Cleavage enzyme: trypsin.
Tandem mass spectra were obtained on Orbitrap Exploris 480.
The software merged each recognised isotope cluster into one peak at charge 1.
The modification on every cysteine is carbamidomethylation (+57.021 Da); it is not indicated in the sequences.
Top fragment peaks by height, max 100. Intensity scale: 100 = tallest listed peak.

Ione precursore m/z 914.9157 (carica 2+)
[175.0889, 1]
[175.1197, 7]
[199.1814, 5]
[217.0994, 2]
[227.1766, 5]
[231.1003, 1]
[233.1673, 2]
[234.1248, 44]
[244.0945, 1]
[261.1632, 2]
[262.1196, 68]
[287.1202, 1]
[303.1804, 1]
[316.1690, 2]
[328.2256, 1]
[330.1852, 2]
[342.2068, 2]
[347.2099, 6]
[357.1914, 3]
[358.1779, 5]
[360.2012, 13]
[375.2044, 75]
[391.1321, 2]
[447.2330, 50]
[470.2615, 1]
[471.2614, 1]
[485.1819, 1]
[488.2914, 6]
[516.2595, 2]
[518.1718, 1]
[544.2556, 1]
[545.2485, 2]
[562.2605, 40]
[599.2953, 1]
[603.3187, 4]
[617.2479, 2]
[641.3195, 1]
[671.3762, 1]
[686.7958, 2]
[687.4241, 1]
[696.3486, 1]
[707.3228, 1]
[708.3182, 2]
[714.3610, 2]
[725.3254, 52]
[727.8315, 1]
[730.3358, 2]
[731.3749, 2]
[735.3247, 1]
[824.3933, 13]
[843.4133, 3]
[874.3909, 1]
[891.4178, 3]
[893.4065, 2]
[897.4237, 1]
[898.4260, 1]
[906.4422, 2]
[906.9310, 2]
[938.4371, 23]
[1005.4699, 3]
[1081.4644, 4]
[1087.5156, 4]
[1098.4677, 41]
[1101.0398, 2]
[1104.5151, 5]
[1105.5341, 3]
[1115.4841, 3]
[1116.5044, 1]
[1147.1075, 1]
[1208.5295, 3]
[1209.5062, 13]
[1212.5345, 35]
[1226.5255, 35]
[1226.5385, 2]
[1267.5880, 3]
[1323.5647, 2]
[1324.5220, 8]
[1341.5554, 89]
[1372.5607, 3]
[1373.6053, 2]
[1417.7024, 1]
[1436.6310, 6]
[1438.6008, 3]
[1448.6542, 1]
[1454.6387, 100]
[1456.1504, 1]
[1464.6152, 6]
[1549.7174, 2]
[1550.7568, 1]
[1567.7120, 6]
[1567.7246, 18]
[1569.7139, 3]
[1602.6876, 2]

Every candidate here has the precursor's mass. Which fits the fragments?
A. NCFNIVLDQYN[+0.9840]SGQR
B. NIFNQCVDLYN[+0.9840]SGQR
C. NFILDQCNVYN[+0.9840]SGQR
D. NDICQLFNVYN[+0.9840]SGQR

Answer: C

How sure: 99%
Ion assignments:
mz,ion
175.1197,y1
303.1804,y2
360.2012,y3
447.2330,y4
562.2605,y5
725.3254,y6
824.3933,y7
938.4371,y8
1098.4677,y9
1226.5255,y10
1341.5554,y11
1454.6387,y12
1567.7120,y13
262.1196,b2
375.2044,b3
488.2914,b4
603.3187,b5
731.3749,b6
1104.5151,b9
1267.5880,b10
544.2556,y5-H2O
1209.5062,y10-NH3
1324.5220,y11-NH3
1436.6310,y12-H2O
1549.7174,y13-H2O
357.1914,b3-H2O
358.1779,b3-NH3
471.2614,b4-NH3
234.1248,a2
347.2099,a3
199.1814,int IL-CO
227.1766,int IL
233.1673,int FI-CO
244.0945,int DQ
261.1632,int FI
342.2068,int ILD
470.2615,int ILDQ
518.1718,int DQCN